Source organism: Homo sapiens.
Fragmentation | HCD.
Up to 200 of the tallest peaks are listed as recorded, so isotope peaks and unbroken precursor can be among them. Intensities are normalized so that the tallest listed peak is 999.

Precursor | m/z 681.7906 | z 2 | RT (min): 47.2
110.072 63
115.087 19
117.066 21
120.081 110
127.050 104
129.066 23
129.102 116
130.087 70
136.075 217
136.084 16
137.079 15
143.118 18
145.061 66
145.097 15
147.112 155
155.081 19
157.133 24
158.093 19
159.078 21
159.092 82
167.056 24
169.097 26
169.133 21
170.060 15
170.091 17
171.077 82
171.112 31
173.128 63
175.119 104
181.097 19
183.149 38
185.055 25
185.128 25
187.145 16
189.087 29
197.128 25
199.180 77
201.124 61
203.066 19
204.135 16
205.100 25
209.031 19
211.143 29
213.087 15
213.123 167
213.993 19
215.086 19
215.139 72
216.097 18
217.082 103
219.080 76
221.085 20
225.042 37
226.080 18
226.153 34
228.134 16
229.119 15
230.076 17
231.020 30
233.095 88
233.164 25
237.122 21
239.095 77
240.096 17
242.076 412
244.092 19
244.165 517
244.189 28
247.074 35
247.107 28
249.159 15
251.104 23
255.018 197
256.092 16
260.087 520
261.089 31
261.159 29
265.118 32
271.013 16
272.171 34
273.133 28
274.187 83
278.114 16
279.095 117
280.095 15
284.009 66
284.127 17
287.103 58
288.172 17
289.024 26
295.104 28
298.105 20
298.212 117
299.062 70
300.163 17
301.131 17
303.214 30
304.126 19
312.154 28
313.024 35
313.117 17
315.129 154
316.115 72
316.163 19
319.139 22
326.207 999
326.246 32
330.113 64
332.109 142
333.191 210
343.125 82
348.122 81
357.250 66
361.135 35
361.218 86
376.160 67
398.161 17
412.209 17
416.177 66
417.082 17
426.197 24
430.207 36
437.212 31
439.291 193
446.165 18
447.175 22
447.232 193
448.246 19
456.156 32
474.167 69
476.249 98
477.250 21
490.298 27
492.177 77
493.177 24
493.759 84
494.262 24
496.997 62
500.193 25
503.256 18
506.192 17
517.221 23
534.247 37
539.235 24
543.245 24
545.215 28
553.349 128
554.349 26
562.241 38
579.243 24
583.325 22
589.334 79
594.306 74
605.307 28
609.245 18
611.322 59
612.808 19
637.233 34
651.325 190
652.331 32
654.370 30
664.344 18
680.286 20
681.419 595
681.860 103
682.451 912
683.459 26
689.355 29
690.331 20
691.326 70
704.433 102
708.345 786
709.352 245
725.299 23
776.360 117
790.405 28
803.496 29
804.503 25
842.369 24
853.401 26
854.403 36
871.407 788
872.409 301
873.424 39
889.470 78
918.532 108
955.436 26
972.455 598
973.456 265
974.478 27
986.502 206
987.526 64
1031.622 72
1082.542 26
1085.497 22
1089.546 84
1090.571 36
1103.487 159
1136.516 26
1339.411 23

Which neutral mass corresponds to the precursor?
A neutral mass of 1361.567 Da follows from (m/z − 1.00728) × 2.

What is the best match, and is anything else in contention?
GSDMTYGGFNWK
Match confidence: firm

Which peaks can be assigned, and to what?
  147.11 y1
  333.19 y2
  447.23 y3
  594.31 y4
  651.33 y5
  708.35 y6
  871.41 y7
  972.46 y8
  1103.49 y9
  145.06 b2
  260.09 b3
  492.18 b5
  129.10 y1-H2O
  130.09 y1-NH3
  316.16 y2-NH3
  430.21 y3-NH3
  955.44 y8-NH3
  543.25 y9-H2O 2+
  127.05 b2-H2O
  242.08 b3-H2O
  474.17 b5-H2O
  637.23 b6-H2O
  117.07 a2
  185.06 SD-H2O internal
  203.07 SD internal
  205.10 MT-CO internal
  215.09 MT-H2O internal
  219.08 DM-CO internal
  233.10 MT internal
  237.12 TY-CO internal
  247.07 DM internal
  247.11 TY-H2O internal
  265.12 TY internal
  273.13 NW-CO internal
  278.11 YGG internal
  301.13 NW internal
  319.14 GFN internal
  330.11 DMT-H2O internal
  348.12 DMT internal
  376.16 GGFN internal
  120.08 imm. F
  136.08 imm. Y
  159.09 imm. W
  137.08 imm. Y iso1
  261.09 b3 iso1
  493.18 b5 iso1
  652.33 y5 iso1
  709.35 y6 iso1
  872.41 y7 iso1
  973.46 y8 iso1

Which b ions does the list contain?
b2, b3 and b5.

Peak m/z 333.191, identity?
It is y2 at m/z 333.191: the last 2 residues (WK), charge 1+.

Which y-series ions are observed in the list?
y1, y2, y3, y4, y5, y6, y7, y8 and y9.

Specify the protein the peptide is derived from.
Polypeptide N-acetylgalactosaminyltransferase 1 (GALNT1, Q10472), residues 251 to 262; number of other genes with the same peptide: 1.